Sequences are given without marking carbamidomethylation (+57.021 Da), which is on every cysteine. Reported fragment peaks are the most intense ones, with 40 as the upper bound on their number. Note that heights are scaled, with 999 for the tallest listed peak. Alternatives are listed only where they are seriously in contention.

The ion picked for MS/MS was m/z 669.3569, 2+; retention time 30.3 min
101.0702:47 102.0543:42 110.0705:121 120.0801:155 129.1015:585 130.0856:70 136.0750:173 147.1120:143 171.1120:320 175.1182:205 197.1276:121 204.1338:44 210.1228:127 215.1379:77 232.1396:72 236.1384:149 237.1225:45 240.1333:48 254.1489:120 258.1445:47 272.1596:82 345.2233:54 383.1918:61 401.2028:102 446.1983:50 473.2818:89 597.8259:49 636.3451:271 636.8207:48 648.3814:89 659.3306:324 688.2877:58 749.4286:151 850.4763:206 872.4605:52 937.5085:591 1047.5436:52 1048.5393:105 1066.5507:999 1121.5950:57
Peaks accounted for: 101.0702 -> immonium Q; 102.0543 -> immonium E; 136.0750 -> immonium Y; 171.1120 -> IG internal; 175.1182 -> y1; 197.1276 -> TL-H2O internal; 215.1379 -> TL internal; 232.1396 -> y2; 240.1333 -> KE-H2O internal; 254.1489 -> b2-H2O; 258.1445 -> KE internal; 272.1596 -> b2; 345.2233 -> y3; 383.1918 -> b3-H2O; 401.2028 -> b3; 473.2818 -> y4; 597.8259 -> y10 2+; 636.3451 -> y5; 749.4286 -> y6; 850.4763 -> y7; 937.5085 -> y8; 1048.5393 -> y9-H2O; 1066.5507 -> y9
Match: (+42.01)-TKESTLYQIGR
Reliability: 90%
Modified residues: acetylation on the N-terminus; Chemical formula: C58H96N16O20; Calculated mass: 1336.6987 Da; Error: +0.4 ppm; Intensity explained: 65%; Precursor neutral mass: 1336.699 Da

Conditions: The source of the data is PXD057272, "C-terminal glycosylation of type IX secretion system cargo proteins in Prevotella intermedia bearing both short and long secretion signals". Source species: Prevotella intermedia ATCC 25611 = DSM 20706. The sample: strain: ATCC 25611; medium: brain-heart infusion and tryptic soy broth with hemin, vitamin K and cysteine; time: 24 h growth. Digestion protease: trypsin. Analysis was carried out on Orbitrap Fusion Lumos.